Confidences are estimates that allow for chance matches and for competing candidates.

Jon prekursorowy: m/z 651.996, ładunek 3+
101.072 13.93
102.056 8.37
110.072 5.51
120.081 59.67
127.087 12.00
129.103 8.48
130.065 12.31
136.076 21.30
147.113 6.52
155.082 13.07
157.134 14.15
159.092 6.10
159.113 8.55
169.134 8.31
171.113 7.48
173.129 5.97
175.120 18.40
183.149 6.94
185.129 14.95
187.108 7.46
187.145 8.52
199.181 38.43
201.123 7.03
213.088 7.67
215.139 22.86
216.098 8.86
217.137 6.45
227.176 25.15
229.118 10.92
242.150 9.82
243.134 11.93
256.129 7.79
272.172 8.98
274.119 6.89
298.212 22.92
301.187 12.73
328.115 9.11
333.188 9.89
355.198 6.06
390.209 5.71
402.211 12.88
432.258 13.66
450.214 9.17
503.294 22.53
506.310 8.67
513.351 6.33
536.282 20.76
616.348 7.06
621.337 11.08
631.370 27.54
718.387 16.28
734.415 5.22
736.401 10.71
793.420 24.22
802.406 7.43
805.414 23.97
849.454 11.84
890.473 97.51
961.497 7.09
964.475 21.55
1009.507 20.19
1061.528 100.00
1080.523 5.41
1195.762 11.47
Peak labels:
890.473 y8
793.420 y7
136.076 imm. Y
536.282 y4
175.120 y1
718.387 y6-H2O
101.072 imm. Q
229.118 b2
736.401 y6
272.172 y2
201.123 a2
159.092 imm. W
355.198 int PGSI
What it could be:
* IDLYSWSQAPGSIYTPR (0.99)
Species: Trypanosoma brucei | Order not fixed by the main ion series: I1-D2, L3-A9, S12-I13, Y14-T15

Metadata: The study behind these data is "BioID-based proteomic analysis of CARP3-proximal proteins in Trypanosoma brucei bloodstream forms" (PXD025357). The sample was obtained from Trypanosoma brucei. The sample: material: cells; time: bloodstream form. Proteins were proteolysed with trypsin. The measurements were made on Q Exactive. Note that fragments of known charge are reported as if singly charged.